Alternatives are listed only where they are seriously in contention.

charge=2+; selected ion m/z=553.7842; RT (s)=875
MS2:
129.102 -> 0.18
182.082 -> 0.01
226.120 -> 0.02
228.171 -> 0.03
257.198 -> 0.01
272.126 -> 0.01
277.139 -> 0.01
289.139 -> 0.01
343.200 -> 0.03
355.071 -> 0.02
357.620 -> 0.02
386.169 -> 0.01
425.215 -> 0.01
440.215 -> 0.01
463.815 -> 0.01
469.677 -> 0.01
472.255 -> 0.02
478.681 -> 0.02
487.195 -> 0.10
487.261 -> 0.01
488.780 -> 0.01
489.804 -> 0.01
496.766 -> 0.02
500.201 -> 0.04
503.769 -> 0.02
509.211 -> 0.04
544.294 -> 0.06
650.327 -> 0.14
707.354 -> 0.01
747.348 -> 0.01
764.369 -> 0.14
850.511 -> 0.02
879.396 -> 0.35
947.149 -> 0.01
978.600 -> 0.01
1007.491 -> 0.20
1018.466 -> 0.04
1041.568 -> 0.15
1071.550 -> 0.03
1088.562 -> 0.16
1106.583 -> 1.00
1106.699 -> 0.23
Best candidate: VKDNPQRSY
Confidence: very high, 99%
Alternatives: none found
Elemental formula: C47H75N15O16; Precursor error: +2.0 ppm; Intensity explained: 29%; Bond coverage: 7 of 8; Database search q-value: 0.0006; From protein: Actin nucleation-promoting factor WASL (WASL, O00401); Residues: 68-76
What each peak is: y1+ 182.082; b2+ 228.171; y4++ 277.139; b3+ 343.200; y3+ 425.215; b4-NH3+ 440.215; y5+ 650.327; y6-NH3+ 747.348; y6+ 764.369; y7+ 879.396; y8+ 1007.491

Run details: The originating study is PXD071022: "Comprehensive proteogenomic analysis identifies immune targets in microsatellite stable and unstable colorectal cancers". Species: Homo sapiens. Experimental condition: material: primary tumor tissue (colon); clinical group: colorectal adenocarcinoma; extract: HLA class I peptides (W6/32 immunoprecipitation). No enzymatic digestion preceded the measurement of these peptides. Acquired on Orbitrap Ascend.